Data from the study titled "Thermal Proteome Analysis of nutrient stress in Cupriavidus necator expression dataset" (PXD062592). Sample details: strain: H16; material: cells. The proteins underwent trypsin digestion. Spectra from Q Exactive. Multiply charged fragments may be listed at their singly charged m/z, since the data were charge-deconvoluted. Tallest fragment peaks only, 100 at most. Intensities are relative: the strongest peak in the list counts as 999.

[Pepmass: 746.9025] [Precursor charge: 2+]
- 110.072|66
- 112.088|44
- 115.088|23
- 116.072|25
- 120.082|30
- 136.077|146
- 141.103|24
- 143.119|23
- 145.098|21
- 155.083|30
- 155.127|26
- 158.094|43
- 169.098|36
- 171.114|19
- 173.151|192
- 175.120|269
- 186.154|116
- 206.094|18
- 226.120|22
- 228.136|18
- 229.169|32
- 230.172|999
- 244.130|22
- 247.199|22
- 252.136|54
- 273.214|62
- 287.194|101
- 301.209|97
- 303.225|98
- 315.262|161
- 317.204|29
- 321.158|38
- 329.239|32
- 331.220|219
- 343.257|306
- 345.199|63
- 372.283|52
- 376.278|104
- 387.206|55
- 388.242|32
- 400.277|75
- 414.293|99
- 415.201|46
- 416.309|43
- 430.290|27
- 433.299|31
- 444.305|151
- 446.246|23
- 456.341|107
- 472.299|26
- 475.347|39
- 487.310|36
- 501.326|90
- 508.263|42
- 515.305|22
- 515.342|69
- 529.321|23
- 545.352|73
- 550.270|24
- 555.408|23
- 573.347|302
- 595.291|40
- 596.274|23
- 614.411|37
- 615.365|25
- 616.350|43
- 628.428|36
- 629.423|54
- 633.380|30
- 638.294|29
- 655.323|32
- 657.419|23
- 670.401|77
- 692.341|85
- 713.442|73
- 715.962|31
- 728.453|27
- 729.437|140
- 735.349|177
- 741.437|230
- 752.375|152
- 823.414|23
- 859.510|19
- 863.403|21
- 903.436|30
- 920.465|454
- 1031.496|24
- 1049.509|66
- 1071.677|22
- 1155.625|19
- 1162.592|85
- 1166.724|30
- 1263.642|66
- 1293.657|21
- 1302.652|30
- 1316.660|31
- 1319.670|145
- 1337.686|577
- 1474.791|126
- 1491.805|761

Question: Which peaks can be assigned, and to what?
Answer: 112.09 immonium R-NH3, 158.09 y1-NH3, 175.12 y1, 230.17 cleaved tag, 303.23 a1, 331.22 b1, 444.31 y3, 573.35 y4, 920.47 b6, 1031.50 b7-H2O, 1049.51 b7, 1162.59 b8

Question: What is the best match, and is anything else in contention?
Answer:
1) [+229.1629]-TETMLDELRR (confident, 99%)

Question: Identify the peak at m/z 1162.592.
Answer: At m/z 1162.592 the ion is b8, which denotes the first 8 residues (TETMLDEL), charge 1+.